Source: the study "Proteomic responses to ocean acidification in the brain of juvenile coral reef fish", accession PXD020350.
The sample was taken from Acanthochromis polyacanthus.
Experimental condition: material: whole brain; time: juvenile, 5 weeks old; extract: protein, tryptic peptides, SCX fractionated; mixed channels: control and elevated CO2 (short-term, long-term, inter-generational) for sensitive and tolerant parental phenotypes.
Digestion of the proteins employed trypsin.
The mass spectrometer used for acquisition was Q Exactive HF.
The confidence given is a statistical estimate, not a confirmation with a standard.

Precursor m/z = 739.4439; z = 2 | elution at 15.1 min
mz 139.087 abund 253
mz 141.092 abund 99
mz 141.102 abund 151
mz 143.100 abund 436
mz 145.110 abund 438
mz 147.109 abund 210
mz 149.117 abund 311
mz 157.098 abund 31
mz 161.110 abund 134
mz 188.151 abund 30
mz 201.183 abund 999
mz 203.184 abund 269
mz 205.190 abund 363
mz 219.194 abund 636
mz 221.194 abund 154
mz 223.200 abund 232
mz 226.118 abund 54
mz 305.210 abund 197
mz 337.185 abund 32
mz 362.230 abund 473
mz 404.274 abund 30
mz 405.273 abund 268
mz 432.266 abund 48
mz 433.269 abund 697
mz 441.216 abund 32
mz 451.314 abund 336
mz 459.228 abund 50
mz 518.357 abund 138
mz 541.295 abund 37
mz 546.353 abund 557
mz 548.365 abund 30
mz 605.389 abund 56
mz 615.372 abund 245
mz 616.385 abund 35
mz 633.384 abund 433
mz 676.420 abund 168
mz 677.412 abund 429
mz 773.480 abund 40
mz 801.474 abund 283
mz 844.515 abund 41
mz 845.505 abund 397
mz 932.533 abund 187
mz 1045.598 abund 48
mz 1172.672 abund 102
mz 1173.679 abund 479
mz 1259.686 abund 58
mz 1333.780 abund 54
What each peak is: 305.21 is cleaved tag, 362.23 is b1, 405.27 is a2, 433.27 is b2, 451.31 is y1, 518.36 is a3, 546.35 is b3, 605.39 is a4, 615.37 is b4-18, 633.38 is b4, 677.41 is y3, 773.48 is a6, 801.47 is b6, 845.51 is y5, 932.53 is y6
Rank 1: (itraq8)-GALSPAPQ(deam)K(itraq8) (confidence 98%)
Elemental formula: C52[13C]14H112N16[15N]2O19; Error: -2.0 ppm; Bond coverage: 6 of 8; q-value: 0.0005; Protein: Myelin basic protein (A0A3Q1EK22); Observed mass: 1476.873 Da; Residues whose order the peaks leave open: P5-A6, P7-Q8